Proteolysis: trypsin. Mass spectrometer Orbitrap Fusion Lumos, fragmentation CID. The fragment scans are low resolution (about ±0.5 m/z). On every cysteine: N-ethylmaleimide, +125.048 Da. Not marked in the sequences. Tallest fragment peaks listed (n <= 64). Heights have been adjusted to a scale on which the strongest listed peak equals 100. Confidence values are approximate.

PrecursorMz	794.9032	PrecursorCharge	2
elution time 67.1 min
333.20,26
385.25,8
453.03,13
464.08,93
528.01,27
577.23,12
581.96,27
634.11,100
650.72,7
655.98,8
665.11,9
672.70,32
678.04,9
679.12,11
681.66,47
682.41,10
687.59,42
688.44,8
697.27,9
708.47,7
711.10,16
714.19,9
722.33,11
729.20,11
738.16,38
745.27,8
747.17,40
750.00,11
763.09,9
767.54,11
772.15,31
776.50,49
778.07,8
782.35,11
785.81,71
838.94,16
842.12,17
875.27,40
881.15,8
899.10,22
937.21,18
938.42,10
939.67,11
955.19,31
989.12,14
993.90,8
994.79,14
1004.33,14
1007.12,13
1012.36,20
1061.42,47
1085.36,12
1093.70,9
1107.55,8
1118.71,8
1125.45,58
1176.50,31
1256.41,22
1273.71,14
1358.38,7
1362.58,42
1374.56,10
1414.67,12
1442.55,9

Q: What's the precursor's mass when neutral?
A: A neutral mass of 1587.792 Da follows from (m/z − 1.00728) × 2.

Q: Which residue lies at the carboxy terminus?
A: It is arginine (R).

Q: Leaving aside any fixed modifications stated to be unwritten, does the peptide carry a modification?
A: The answer is no.

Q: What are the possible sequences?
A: {"LIGEDGEQLGIMSAR": "99%"}

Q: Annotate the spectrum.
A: y3 333.20, y4 464.08, y5 577.23, y6 634.11, y7 747.17, y8 875.27, y9 1004.33, y10 1061.42, y11 1176.50, y13 1362.58, y13²⁺ 681.66, y14²⁺ 738.16, b5 528.01, b7 714.19, b8 842.12, b9 955.19, b10 1012.36, b11 1125.45, b12 1256.41, b14 1414.67, b9-H2O 937.21, b11-H2O 1107.55, a4 385.25, y7-H2O or y14-H2O²⁺ 729.20, p-H2O²⁺ 785.81

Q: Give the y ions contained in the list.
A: y3, y4, y5, y6, y7, y8, y9, y10, y11, y13 and y14.

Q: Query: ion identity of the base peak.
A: At m/z 634.11: y6, corresponding to the last 6 residues (GIMSAR), charge 1+.